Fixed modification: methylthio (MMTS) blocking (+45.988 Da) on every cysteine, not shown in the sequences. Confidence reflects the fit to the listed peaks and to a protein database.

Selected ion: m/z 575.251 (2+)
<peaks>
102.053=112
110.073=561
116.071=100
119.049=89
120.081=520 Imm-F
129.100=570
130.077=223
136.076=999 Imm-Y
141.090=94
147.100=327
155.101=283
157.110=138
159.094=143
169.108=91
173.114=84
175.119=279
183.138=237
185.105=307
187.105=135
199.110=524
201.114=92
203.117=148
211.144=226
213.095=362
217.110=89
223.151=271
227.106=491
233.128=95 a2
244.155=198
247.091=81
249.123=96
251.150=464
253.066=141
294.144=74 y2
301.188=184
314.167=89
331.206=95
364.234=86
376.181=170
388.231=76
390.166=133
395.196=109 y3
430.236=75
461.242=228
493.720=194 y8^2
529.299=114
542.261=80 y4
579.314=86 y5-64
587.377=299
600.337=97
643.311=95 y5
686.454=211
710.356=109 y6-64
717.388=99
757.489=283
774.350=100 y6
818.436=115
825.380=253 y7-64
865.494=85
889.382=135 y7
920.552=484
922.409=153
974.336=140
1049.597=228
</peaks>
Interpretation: YPDMTFTM[Oxidation]K, 0.99
Modified residues: oxidation on M8; Elemental formula: C51H76N10O16S2; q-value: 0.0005; Order not shown by the fragments: M8-K9

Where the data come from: The sample derives from Campylobacter jejuni subsp. jejuni 81116. Sample conditions: strain: 81116; genome: CP000814; material: cells; extract: periplasmic proteins (osmotic shock, TCA precipitation); medium: BHI with 5% fetal bovine serum; time: 16-18 h; setting: microaerobic, 37 °C. The protease here was trypsin. Note that the instrument was Q Exactive.